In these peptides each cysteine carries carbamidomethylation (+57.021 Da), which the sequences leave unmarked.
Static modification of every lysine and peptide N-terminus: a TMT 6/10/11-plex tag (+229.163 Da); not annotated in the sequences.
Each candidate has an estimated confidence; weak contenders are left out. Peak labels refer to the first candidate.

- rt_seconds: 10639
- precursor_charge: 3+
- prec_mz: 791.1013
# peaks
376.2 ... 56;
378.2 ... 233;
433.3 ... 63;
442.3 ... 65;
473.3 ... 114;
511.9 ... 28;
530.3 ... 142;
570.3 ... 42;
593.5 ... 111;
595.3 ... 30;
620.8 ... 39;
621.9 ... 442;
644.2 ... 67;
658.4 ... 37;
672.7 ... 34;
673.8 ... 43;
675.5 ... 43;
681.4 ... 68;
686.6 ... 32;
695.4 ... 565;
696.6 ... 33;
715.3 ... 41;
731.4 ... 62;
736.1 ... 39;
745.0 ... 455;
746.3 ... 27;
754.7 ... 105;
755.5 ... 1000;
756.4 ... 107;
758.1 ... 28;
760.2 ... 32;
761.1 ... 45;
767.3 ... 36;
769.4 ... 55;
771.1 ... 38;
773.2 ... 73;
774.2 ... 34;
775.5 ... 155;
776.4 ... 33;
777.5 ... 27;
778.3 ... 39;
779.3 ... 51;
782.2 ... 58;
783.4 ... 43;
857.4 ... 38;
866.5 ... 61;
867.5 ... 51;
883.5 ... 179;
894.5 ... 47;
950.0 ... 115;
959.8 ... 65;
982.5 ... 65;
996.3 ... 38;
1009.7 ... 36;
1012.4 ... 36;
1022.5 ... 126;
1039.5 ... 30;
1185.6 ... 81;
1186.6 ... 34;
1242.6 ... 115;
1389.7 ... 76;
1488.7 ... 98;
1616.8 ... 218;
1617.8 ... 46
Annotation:
y5 755.5
b9++ 695.4
b10++ 745.0
b8++ 621.9
y5++ 378.2
b11 1616.8
y6 883.5
y3 530.3
b6 1022.5
b8 1242.6
b14++ 950.0
y2 473.3
b7++ or y9++ 593.5
y5 13C 756.4
b10 1488.7
b7 1185.6
b9 1389.7
y6++ 442.3
y7 982.5
b4 731.4
y1 376.2
b5 894.5
b11 13C 1617.8
y10++ 675.5
b12++ 857.4
y4 658.4
Hits: {"ITTWYQYGFVQPQGPK": "99%"}
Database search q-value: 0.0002
Species: Homo sapiens

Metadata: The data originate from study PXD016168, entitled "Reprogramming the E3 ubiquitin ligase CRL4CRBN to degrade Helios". Source species: Homo sapiens. Conditions of this sample: run type: fraction series; strain: Jurkat; material: cells; health: T-cell acute lymphoblastic leukemia cell line; time: 4 hours; tmt channels: vehicle (DMSO) x3, ALV1 1 µM, ALV2 1 µM; fraction: 4. The digest was prepared with trypsin. Mass spectrometer Orbitrap Fusion Lumos, fragmentation CID. Expect fragment mass errors of up to 0.5 m/z.